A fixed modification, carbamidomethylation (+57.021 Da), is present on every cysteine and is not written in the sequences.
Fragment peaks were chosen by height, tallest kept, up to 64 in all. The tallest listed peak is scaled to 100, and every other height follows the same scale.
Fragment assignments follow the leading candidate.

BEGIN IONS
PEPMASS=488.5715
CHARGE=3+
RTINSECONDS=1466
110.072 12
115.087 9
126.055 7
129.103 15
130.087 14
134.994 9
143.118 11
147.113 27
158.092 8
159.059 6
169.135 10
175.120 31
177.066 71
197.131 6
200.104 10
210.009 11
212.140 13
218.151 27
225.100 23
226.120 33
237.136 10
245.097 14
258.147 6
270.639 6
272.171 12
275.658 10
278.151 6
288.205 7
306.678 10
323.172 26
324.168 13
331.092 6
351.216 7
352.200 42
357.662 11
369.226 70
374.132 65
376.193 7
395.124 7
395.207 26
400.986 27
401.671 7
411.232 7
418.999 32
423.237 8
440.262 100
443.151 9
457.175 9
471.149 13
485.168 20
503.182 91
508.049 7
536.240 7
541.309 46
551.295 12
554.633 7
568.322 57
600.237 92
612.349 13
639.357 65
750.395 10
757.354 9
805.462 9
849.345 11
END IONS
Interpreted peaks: 158.092 y1-NH3, 175.120 y1, 200.104 internal QA, 226.120 internal PQ, 245.097 b2, 272.171 y2, 323.172 internal PPQ, 351.216 y3-H2O, 352.200 y3-NH3, 369.226 y3, 374.132 b3, 423.237 y4-NH3, 440.262 y4, 485.168 b4-H2O, 503.182 b4, 536.240 b5-CH4SO, 551.295 y5-NH3, 568.322 y5, 600.237 b5, 639.357 y6, 750.395 y7-NH3
Sequences that fit:
1. PM[Oxidation]EEPPQAQAPPR	high, 99%
PTMs: oxidation on M2; Theoretical neutral mass: 1462.6875 Da; Mass error: +3.6 ppm; Matched intensity: 56%; Protein: Drebrin (DBN1, Q16643); Precursor neutral mass: 1462.693 Da

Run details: The origin of the sample is Homo sapiens. Precursors were fragmented using HCD.